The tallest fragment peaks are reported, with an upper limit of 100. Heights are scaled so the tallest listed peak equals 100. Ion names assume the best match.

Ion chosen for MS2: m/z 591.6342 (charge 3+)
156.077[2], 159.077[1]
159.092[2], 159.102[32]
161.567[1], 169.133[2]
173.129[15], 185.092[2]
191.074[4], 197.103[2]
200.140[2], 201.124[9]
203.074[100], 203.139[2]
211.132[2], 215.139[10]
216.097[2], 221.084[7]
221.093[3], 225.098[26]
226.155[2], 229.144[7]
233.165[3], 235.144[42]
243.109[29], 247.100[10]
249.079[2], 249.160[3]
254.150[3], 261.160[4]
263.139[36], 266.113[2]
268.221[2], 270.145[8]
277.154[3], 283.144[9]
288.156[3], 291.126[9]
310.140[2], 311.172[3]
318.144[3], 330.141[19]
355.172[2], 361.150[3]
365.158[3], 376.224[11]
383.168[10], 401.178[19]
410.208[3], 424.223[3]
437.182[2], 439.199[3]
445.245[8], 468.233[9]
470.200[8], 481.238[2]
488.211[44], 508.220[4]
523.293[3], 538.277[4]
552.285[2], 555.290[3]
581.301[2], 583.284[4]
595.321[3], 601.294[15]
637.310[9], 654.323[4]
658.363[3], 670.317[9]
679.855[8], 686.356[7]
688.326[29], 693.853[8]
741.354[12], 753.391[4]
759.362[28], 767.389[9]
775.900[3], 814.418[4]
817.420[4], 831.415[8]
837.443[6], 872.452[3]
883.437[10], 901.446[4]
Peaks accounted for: 488.211 -> y(5) | 235.144 -> a(2) | 263.139 -> b(2) | 688.326 -> y(7) | 243.109 -> y(2) | 759.362 -> y(8) | 225.098 -> y(2)-H2O | 330.141 -> y(3) | 401.178 -> y(4) | 173.129 -> internal-SI-CO | 601.294 -> y(6) | 741.354 -> y(8)-H2O | 376.224 -> b(3) | 883.437 -> b(8)-H2O | 383.168 -> y(4)-H2O | 201.124 -> internal-SI | 670.317 -> y(7)-H2O | 270.145 -> internal-SLS-H2O | 470.200 -> y(5)-H2O | 686.356 -> b(5) | 261.160 -> internal-IF | 583.284 -> y(6)-H2O | 814.418 -> b(7) | 901.446 -> b(8) | 249.160 -> internal-YI-CO | 233.165 -> internal-IF-CO | 424.223 -> internal-YIF | 439.199 -> internal-FYGA | 872.452 -> y(9) | 658.363 -> a(5) | 288.156 -> internal-SLS | 277.154 -> internal-YI | 221.093 -> internal-YG | 523.293 -> b(4) | 216.097 -> internal-GAS | 159.077 -> internal-AS
Proposed sequence: VYIFYGASIASLSASHS (confident, 99%)
Elemental formula: C82H121N19O25 | Precursor error: +1.5 ppm | Share of listed intensity explained: 56%

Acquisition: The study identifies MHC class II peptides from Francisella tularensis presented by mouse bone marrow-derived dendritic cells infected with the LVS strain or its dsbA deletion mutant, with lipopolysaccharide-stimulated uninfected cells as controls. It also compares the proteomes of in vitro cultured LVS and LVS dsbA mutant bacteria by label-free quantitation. No protease step here; the peptides were measured undigested. Measured on Q Exactive.